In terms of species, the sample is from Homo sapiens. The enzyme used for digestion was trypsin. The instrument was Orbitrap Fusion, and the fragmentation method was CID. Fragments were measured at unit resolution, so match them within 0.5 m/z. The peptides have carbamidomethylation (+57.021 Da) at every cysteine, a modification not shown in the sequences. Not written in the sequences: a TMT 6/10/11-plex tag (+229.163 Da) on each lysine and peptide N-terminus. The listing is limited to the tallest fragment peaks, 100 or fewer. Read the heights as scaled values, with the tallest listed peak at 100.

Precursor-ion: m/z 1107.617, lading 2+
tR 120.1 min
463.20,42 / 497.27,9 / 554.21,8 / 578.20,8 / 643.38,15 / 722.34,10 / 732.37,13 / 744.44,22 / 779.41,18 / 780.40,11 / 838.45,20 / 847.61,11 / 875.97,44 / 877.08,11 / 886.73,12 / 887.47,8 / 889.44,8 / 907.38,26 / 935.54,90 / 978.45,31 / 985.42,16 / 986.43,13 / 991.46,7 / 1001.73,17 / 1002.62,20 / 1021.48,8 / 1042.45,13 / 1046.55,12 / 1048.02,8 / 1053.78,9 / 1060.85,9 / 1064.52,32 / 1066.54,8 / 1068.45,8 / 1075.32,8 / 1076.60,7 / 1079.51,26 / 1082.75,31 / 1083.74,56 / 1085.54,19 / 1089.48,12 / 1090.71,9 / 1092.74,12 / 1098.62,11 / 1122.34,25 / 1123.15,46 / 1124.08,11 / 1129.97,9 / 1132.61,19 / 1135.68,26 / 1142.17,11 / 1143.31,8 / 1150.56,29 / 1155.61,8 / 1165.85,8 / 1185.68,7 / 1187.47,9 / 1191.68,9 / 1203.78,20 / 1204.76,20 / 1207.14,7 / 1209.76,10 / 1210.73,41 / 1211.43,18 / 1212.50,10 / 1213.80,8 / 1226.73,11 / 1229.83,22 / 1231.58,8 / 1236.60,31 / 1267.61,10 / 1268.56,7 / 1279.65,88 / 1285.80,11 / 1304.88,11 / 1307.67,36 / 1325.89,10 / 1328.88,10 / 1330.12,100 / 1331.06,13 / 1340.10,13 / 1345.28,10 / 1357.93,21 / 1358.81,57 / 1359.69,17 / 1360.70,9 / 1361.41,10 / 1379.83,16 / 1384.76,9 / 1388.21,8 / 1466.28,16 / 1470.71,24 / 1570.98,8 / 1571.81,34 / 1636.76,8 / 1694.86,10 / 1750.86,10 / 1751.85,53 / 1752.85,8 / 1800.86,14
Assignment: ALTQTYATAEPFIDSK
P(correct): 0.90
Also possible: none close
Modified residues: only the fixed ones; Theoretical neutral mass: 2213.1985 Da; Bond coverage: 11 of 15; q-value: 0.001; Protein: Synapsin-2 (SYN2, Q92777)
Assignments: 463.20 y2 | 497.27 b3-H2O | 578.20 y3 | 643.38 b4 | 744.44 b5 | 838.45 y5 | 889.44 b6-H2O | 907.38 b6 | 935.54 y6 | 978.45 b7 | 1046.55 y7-H2O | 1064.52 y7 | 1079.51 b8 | 1098.62 parent-H2O^2+ | 1132.61 b9-H2O | 1135.68 y8 | 1150.56 b9 | 1236.60 y9 | 1279.65 b10 | 1307.67 y10 | 1470.71 y11 | 1571.81 y12 | 1636.76 b13 | 1751.85 b14 | 1752.85 b14 isotope | 1800.86 y14